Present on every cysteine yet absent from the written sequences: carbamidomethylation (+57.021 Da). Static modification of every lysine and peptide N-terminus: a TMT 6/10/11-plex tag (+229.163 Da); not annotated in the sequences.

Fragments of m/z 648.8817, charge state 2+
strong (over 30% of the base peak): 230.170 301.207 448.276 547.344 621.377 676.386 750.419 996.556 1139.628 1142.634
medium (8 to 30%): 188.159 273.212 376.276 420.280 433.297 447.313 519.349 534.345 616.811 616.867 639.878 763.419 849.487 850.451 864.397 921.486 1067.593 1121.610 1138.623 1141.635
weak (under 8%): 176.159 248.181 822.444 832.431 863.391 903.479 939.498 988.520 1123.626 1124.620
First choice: AFVESSAK
Conf.: 99%
Other contenders: none close
Mods: only the fixed ones
Calculated monoisotopic mass: 1295.7491 Da
Intensity explained: 62%
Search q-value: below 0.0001
Protein: Phosphoenolpyruvate carboxykinase, cytosolic [GTP] (PCK1, A0ABI7WKA3)
Protein positions: 29-36
Precursor neutral mass: 1295.749 Da
Residues whose order the peaks leave open: none
Labelled peaks: 230.170: whole tag | 273.212: a1 | 301.207: b1 | 376.276: y1 | 420.280: a2 | 447.313: y2 | 448.276: b2 | 519.349: a3 | 534.345: y3 | 547.344: b3 | 621.377: y4 | 639.878: parent-H2O²⁺ | 676.386: b4 | 750.419: y5 | 763.419: b5 | 849.487: y6 | 850.451: b6 | 903.479: b7-H2O | 921.486: b7 | 996.556: y7

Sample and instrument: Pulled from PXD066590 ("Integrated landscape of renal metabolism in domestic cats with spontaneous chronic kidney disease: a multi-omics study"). Material from Felis catus was analysed. Experimental condition: material: kidney cortex. Protein digestion was performed with trypsin. Spectra from Orbitrap Fusion Lumos.